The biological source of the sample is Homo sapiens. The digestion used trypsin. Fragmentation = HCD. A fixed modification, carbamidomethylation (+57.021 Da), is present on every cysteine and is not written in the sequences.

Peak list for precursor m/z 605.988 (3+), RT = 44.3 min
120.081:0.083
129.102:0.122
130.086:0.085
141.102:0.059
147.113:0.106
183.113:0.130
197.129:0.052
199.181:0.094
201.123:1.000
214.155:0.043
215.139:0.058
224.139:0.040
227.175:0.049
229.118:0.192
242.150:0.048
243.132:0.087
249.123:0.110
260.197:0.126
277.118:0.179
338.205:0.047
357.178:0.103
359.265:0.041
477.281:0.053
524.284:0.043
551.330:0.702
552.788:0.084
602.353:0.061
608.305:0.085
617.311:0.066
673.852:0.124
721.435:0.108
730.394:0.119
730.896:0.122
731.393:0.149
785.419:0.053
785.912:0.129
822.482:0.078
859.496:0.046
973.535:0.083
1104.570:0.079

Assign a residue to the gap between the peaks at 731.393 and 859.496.
The residue mass of lysine (K) is 128.095, which matches the gap of 128.103.

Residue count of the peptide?
15 residues in total.

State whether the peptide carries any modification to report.
Nope.

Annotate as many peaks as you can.
129.10  y1-H2O
130.09  y1-NH3
147.11  y1
199.18  internal-LL-CO
201.12  a2
214.16  internal-LQ-CO
215.14  internal-LE-CO
227.18  internal-LL
229.12  b2
242.15  internal-LQ
243.13  internal-LE
260.20  y2
357.18  b3
359.27  y3
552.79  y9²⁺
602.35  y5
608.31  y10-H2O²⁺
617.31  y10²⁺
673.85  y11²⁺
730.39  y12²⁺
730.90  y12²⁺ 13C
731.39  y6
785.42  y13-H2O²⁺
785.91  y13-NH3²⁺
859.50  y7
973.54  y8
1104.57  y9

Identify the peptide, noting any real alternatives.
{"DLQLLEMNKENEVLK": "confident, 99%"}

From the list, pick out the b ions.
b2 and b3.